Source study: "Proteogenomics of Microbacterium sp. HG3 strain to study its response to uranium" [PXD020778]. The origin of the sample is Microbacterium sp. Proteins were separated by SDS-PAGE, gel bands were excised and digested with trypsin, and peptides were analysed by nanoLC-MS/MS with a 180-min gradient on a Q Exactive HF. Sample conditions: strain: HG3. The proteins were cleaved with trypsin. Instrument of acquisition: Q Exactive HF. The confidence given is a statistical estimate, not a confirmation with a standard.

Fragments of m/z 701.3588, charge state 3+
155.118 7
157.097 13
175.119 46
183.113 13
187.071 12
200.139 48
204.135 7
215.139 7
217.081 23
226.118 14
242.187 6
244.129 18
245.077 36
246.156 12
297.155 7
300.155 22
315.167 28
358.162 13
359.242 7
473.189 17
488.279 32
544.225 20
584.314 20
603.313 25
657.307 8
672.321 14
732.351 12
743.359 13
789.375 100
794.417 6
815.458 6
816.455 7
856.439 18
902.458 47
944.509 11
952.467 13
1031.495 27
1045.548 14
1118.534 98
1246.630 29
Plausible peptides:
#1 AKDELDALKSELGEDEIAR, 99%
Modified residues: none | Chemical formula: C88H148N24O35 | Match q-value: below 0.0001 | From protein: Ribosome-recycling factor (frr, A0A4Y4B2C8) | Measured neutral mass: 2101.055 Da | Residues the ladder does not order: A1-K2, E4-D6
Assigned peaks: 175.119 [y1], 246.156 [y2], 359.242 [y3], 488.279 [y4], 603.313 [y5], 732.351 [y6], 789.375 [y7], 902.458 [y8], 1031.495 [y9], 1118.534 [y10], 1246.630 [y11], 200.139 [b2], 315.167 [b3], 672.321 [b6], 743.359 [b7], 856.439 [b8], 358.162 [y6-NH3++], 183.113 [b2-NH3], 297.155 [b3-H2O], 187.071 [int(DA)], 217.081 [int(SE)], 242.187 [int(LK)], 245.077 [int(DE)], 300.155 [int(LDA)], 473.189 [int(DELD)]
Probable co-eluting peptide: GVSLTEGALGEAIGK [z=2] - 157.097 [b2], 204.135 [y2], 244.129 [b3], 815.458 [y9], 944.509 [y10], 1045.548 [y11]